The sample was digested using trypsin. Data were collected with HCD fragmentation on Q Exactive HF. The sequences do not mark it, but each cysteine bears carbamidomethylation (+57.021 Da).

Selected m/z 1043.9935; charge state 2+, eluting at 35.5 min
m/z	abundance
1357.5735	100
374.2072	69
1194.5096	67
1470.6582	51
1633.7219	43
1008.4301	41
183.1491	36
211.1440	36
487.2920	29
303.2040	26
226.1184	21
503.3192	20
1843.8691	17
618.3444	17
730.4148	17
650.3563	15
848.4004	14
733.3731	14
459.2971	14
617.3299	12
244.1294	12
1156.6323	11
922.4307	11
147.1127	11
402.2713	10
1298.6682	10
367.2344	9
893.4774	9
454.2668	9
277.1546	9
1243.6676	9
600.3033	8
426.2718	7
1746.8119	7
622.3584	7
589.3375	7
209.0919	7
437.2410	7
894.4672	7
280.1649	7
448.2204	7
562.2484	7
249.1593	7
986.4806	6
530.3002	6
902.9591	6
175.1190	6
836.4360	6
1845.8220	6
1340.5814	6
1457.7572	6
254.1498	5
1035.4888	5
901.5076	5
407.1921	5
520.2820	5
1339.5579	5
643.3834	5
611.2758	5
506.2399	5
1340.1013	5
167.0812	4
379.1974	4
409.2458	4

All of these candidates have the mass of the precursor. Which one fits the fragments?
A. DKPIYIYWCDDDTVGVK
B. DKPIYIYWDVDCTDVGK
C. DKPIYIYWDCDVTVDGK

It is A, DKPIYIYWCDDDTVGVK.

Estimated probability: 0.99
Annotation: 147.1127 [y1], 183.1491 [PI-CO internal], 211.1440 [PI internal], 226.1184 [b2-H2O], 244.1294 [b2], 249.1593 [IY-CO internal], 277.1546 [IY internal], 303.2040 [y3], 374.2072 [PIY internal], 402.2713 [y4], 426.2718 [a4], 437.2410 [b4-NH3], 454.2668 [b4], 487.2920 [PIYI internal], 503.3192 [y5], 589.3375 [a5], 600.3033 [b5-NH3], 617.3299 [b5], 618.3444 [y6], 650.3563 [PIYIY internal], 730.4148 [b6], 733.3731 [y7], 836.4360 [PIYIYW internal], 848.4004 [y8], 893.4774 [b7], 922.4307 [y15²⁺], 986.4806 [y16²⁺], 1008.4301 [y9], 1035.4888 [parent-NH3²⁺], 1194.5096 [y10], 1339.5579 [y11-H2O], 1357.5735 [y11], 1470.6582 [y12], 1633.7219 [y13], 1746.8119 [y14], 1843.8691 [y15]